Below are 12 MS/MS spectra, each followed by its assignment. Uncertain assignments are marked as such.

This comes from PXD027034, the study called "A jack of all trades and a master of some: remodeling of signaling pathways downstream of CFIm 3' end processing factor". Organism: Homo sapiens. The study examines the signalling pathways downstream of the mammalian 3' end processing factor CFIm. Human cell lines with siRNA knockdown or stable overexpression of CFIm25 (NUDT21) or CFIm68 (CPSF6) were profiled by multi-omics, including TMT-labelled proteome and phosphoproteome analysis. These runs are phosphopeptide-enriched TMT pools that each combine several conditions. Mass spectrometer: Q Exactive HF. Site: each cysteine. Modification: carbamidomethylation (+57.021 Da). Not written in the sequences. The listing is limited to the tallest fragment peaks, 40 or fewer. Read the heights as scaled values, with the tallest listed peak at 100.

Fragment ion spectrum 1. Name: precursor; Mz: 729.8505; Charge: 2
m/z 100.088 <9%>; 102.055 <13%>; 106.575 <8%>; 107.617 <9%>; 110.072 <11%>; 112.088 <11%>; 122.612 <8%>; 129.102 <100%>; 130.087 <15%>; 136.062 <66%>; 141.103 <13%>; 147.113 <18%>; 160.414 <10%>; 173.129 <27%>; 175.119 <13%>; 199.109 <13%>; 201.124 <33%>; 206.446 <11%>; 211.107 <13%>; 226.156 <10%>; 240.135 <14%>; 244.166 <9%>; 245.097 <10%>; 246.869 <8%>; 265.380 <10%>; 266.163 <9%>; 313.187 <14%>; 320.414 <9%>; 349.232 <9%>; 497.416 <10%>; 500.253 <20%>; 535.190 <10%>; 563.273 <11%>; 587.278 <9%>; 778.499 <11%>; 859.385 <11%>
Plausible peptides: no peptide assigned

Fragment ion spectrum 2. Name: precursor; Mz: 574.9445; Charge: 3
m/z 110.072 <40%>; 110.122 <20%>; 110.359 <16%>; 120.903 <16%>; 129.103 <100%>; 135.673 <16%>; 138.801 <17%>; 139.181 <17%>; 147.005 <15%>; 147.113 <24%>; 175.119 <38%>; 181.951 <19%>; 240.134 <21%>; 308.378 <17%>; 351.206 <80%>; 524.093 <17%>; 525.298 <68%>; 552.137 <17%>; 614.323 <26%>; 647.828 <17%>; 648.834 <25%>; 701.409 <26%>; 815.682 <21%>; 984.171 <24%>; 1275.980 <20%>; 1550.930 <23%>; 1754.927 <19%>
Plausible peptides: no peptide assigned

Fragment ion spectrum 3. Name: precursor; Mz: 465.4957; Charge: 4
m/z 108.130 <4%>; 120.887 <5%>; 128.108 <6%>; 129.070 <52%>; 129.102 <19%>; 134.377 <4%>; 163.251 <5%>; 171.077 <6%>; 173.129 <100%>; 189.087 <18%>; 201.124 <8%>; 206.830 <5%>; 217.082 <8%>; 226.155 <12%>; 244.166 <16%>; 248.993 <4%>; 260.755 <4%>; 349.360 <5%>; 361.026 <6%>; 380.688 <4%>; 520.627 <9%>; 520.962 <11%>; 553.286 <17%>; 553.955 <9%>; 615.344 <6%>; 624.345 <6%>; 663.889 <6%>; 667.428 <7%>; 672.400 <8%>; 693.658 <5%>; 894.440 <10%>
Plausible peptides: not identified

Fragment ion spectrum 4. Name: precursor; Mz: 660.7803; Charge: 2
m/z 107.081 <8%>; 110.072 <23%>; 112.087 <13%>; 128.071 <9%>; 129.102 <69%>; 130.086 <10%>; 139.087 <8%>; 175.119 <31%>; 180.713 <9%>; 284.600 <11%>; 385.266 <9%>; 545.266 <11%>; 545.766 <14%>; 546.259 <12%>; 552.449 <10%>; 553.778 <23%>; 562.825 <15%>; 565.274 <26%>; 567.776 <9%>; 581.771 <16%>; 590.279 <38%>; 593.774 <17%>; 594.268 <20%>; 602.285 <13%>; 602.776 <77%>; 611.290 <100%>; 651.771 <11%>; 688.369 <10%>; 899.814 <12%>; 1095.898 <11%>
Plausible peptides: unassigned

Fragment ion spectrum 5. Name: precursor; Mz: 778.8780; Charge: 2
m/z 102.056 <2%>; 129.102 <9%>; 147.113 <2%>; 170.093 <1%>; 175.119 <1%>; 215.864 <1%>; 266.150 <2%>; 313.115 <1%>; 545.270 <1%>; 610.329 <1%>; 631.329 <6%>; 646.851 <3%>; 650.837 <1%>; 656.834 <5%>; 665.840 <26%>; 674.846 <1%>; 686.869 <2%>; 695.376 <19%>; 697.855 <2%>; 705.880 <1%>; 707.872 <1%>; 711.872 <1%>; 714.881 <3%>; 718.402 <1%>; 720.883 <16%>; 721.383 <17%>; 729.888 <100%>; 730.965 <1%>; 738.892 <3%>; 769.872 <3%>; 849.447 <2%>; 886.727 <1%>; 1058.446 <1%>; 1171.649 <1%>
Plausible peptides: no peptide assigned

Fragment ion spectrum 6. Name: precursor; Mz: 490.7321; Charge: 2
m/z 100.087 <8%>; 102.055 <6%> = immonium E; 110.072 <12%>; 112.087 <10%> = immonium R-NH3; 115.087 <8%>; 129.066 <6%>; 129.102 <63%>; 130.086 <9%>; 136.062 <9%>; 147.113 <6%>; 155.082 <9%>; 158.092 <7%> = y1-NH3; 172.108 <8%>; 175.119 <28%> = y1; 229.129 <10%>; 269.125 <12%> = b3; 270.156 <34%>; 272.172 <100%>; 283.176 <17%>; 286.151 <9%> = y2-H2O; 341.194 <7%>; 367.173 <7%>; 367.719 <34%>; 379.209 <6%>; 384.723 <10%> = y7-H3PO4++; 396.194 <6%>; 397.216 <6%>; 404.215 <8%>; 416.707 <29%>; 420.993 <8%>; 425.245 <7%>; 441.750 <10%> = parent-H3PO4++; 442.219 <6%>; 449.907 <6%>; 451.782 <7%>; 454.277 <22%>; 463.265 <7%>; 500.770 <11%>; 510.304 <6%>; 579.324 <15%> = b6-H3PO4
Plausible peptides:
1. NPGLS(+79.97)KER [firm, 99%]
Modifications: phosphorylation on S5 | Mass error: +0.9 ppm | Bond coverage: 2 of 7 | Organism: Homo sapiens

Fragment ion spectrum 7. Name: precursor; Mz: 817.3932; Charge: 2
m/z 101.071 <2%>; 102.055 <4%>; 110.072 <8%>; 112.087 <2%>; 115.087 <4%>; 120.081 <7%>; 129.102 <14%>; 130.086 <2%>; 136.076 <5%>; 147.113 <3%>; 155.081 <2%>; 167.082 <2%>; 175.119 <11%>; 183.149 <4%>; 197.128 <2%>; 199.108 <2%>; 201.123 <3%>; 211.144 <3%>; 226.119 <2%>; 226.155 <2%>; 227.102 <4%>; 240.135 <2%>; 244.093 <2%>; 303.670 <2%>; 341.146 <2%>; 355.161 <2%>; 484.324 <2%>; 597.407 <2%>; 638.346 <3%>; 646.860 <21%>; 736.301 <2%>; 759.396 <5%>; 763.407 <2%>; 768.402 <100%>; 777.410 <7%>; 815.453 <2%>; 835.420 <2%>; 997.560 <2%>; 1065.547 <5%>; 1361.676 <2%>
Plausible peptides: unassigned

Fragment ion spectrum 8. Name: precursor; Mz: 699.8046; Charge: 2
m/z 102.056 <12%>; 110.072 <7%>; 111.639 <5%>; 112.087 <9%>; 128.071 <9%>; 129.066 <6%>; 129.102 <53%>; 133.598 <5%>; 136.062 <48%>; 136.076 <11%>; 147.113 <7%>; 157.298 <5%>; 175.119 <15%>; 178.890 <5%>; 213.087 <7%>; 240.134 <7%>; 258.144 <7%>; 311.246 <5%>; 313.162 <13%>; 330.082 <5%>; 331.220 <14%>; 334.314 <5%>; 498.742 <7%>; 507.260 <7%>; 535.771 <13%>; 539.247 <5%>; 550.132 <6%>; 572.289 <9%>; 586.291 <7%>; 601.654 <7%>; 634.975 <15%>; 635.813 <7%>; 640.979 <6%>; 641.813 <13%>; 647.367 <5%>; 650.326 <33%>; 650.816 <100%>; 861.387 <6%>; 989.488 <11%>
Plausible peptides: unassigned

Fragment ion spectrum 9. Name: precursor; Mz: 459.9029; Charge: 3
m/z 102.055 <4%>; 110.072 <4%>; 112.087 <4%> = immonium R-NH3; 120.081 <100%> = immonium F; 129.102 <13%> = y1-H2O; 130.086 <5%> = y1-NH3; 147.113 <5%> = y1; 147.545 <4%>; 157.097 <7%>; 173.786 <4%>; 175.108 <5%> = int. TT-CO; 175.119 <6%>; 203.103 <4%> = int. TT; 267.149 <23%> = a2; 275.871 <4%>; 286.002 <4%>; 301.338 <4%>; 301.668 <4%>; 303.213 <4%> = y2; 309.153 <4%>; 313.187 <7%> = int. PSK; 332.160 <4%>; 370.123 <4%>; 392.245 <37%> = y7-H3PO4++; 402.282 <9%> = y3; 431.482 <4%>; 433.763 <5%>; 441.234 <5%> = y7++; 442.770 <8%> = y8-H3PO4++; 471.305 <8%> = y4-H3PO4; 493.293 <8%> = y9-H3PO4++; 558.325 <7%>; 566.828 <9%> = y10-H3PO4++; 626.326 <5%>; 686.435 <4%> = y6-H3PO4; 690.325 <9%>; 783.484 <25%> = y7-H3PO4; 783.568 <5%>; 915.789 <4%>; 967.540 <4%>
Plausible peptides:
1. FFTTPSKS(+79.97)VRK [fair, 75%]
2. FFTTPS(+79.97)KSVRK [speculative, 20%]
The peaks do not settle the modification site.
Organism: Homo sapiens

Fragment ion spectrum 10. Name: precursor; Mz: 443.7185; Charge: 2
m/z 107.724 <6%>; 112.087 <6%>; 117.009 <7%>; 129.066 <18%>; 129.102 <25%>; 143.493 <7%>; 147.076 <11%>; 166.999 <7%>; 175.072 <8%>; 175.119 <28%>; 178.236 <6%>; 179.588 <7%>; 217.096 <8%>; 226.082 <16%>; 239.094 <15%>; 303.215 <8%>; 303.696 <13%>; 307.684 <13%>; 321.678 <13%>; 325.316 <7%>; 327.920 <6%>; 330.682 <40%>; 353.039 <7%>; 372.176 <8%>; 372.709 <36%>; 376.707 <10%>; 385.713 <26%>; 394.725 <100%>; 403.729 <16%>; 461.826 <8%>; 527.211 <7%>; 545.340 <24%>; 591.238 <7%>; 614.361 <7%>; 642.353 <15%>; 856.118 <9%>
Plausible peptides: not identified

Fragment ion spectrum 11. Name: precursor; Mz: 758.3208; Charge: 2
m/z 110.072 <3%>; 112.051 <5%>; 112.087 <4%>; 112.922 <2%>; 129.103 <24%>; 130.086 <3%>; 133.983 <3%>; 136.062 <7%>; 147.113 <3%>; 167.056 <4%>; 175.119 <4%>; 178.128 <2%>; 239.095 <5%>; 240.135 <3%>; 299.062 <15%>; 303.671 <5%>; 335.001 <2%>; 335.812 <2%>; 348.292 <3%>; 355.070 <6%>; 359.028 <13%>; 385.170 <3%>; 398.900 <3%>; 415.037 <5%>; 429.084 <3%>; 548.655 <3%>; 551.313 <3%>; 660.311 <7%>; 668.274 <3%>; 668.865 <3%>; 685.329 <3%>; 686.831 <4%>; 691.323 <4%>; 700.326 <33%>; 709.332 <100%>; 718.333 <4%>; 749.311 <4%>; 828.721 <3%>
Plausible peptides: unknown

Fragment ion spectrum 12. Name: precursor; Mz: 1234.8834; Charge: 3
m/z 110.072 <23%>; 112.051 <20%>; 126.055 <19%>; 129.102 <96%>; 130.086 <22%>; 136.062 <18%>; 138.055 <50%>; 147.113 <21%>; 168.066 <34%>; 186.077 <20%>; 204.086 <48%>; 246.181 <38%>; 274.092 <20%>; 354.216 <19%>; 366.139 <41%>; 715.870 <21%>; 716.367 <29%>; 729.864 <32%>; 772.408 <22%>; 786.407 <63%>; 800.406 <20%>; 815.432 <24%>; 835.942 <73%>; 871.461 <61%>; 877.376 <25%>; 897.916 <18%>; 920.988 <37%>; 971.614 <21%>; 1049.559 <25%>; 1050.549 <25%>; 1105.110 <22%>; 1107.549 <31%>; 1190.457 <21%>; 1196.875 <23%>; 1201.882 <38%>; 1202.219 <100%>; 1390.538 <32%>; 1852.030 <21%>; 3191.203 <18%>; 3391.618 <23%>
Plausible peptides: unknown